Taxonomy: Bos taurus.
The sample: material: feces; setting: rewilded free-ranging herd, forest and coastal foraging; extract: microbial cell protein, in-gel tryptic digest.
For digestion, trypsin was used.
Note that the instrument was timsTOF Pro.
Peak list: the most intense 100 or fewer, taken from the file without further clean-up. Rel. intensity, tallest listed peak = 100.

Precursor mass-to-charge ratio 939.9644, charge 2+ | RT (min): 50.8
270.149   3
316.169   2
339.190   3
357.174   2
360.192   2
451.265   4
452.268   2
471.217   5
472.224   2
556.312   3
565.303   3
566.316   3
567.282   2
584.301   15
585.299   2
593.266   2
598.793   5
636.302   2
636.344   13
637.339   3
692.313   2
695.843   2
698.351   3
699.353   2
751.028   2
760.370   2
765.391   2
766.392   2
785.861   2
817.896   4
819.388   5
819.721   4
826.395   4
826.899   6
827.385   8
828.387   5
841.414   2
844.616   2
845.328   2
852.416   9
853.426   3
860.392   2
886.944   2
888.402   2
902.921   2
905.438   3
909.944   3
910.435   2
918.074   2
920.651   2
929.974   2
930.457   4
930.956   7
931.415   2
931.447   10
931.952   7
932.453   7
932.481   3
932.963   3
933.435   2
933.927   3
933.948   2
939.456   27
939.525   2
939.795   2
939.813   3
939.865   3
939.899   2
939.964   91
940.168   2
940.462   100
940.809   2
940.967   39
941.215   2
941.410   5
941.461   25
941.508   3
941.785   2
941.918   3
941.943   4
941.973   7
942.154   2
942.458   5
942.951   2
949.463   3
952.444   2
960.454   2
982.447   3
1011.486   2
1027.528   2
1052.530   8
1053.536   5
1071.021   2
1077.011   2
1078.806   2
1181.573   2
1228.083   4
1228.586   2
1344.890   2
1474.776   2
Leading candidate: [+57.0215]-AVDQLNELSSEANLYR
Conf.: 0.75
Alternative assignments: none found
Measured neutral mass: 1877.914 Da
Matched peaks:
| m/z | ion |
|---|---|
| 357.174 | int(DQL) |
| 451.265 | y3 |
| 452.268 | y3 M+1 |
| 471.217 | b4 |
| 472.224 | b4 M+1 |
| 565.303 | y4 |
| 584.301 | b5 |
| 585.299 | b5 M+1 |
| 636.344 | y5 |
| 695.843 | y12-H2O^2+ |
| 760.370 | y13-NH3^2+ |
| 765.391 | y6 |
| 826.395 | y14^2+ |
| 826.899 | y14^2+ M+1 |
| 827.385 | b7 |
| 828.387 | b7 M+1 |
| 852.416 | y7 |
| 853.426 | y7 M+1 |
| 930.956 | parent-H2O^2+ |
| 931.447 | parent-NH3^2+ |
| 931.952 | parent-NH3^2+ M+1 |
| 932.453 | parent-NH3^2+ M+2 |
| 932.963 | parent-NH3^2+ M+3 |
| 939.964 | parent^2+ |
| 940.462 | parent^2+ M+1 |
| 940.967 | parent^2+ M+2 |
| 941.461 | parent^2+ M+3 |
| 1052.530 | y9 |
| 1053.536 | y9 M+1 |
| 1181.573 | y10 |